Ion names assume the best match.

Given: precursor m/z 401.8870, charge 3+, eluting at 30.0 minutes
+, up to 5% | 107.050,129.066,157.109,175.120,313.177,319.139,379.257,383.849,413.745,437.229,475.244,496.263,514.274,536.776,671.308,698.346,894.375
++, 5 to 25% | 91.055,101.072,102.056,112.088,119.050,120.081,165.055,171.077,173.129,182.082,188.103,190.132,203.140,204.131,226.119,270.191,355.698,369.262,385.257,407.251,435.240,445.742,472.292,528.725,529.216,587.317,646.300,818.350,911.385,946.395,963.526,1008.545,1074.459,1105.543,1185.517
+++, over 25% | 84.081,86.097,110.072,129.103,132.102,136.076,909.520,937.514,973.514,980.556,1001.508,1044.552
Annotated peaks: 132.102 [y1 +L]; 203.140 [y2 +A]; 270.191 [b2 +RL]; 407.251 [b3 +H]; 204.131 [b3 2+]; 355.698 [b5 2+ +M(+15.99)R]; 437.229 [b6 2+ +Y]; 1001.508 [b7 +Q]; 536.776 [b8 2+ +A]; 937.514 [b7-CH4SO]; 1008.545 [b8-CH4SO]; 379.257 [a3]; 973.514 [a7]; 86.097 [immonium L/I]; 101.072 [immonium Q]; 110.072 [immonium H]; 112.088 [immonium R-NH3]; 136.076 [immonium Y]
Likeliest peptide: RLHM(+15.99)RYQAL
How sure: confident
Calculated monoisotopic mass: 1202.6342 Da; Precursor mass error: +4.1 ppm; Matched intensity: 42%; Cleavages seen: 6 of 8; Organism: Homo sapiens; Measured neutral mass: 1202.639 Da; Stretches of unproven order: R1-L2, M4-R5

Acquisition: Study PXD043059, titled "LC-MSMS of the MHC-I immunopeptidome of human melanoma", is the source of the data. Sample organism: Homo sapiens. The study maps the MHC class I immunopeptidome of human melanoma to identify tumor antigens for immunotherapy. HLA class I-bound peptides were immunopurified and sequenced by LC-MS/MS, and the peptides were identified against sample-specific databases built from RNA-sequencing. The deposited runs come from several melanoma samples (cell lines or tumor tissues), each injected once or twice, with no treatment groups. Conditions of this sample: extract: MHC class I immunoprecipitated peptides. Protease treatment was omitted before the peptides were measured. The instrument was orbitrap.